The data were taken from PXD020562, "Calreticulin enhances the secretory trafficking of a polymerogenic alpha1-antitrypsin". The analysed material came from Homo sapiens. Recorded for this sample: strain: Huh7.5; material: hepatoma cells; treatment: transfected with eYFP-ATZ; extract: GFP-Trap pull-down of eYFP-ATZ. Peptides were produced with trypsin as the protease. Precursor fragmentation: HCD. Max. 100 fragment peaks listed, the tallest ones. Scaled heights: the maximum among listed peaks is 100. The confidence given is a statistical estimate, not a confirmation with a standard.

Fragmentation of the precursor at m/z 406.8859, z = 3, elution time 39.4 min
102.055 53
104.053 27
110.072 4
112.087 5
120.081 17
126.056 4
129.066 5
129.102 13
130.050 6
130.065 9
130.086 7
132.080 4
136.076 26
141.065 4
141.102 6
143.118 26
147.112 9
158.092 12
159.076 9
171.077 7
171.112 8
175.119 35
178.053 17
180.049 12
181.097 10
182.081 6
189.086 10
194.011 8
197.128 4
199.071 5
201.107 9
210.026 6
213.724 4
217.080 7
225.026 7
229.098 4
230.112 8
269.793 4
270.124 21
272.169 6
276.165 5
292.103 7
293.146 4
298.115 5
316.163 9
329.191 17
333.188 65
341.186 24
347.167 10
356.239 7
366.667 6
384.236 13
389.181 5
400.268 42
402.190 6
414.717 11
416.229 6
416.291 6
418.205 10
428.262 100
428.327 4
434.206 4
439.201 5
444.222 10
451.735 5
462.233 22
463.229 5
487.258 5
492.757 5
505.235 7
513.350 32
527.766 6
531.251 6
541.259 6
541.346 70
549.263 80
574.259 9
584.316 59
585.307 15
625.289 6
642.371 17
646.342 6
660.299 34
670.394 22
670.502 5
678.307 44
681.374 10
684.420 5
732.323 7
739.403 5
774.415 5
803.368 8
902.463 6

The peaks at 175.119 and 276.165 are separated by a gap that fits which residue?
Between the peaks lies a gap of 101.046, matching threonine (T), for which the residue mass is 101.048.

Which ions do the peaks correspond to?
175.119 = y1 | 276.165 = y2 | 333.188 = y3 | 462.233 = y4 | 549.263 = y5 | 678.307 = y6 | 329.191 = b3 | 428.262 = b4 | 541.346 = b5 | 670.394 = b6 | 158.092 = y1-NH3 | 316.163 = y3-NH3 | 444.222 = y4-H2O | 531.251 = y5-H2O | 660.299 = y6-H2O | 739.403 = b7-H2O | 400.268 = a4 | 513.350 = a5 | 141.065 = internal-GT-H2O | 159.076 = internal-GT | 189.086 = internal-ES-CO | 199.071 = internal-ES-H2O | 217.080 = internal-ES | 102.055 = immonium E | 112.087 = immonium R-NH3

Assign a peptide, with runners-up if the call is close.
  RATVLESEGTR, probability 99%

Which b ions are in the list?
b3, b4, b5 and b6.

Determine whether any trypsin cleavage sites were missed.
No cut occurred after R1, so the count is 1.

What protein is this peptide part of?
Stomatin-like protein 2, mitochondrial (STOML2, Q9UJZ1), residues 201 to 211.

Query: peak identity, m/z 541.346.
You are looking at b5 at m/z 541.346, which corresponds to the first 5 residues (RATVL), charge 1+.